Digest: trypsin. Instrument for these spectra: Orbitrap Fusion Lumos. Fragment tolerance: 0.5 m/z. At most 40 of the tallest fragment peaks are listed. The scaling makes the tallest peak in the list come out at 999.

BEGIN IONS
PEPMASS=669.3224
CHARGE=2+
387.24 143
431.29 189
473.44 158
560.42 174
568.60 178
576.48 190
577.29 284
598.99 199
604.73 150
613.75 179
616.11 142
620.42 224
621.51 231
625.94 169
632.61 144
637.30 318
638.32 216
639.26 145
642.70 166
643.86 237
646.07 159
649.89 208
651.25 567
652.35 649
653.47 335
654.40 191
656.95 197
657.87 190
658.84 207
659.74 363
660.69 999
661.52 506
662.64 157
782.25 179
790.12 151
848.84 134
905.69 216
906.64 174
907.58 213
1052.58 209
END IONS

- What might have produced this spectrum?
  VSVM(+15.99)DETSLGQR, confident

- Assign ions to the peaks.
  473.44 = y4, 560.42 = y5, 661.52 = y6, 905.69 = y8, 1052.58 = y9, 576.48 = y10++, 660.69 = p-H2O++, 662.64 = y6 iso1

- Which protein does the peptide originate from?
  Activator of Hsp90 ATPase AHSA1-like N-terminal domain-containing protein (SELMODRAFT_177496, D8S738), residues 128 to 139; number of other genes with the same peptide: 1.

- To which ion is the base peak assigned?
  At m/z 660.69: p-H2O++, corresponding to the whole peptide after loss of water.

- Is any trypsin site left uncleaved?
  No.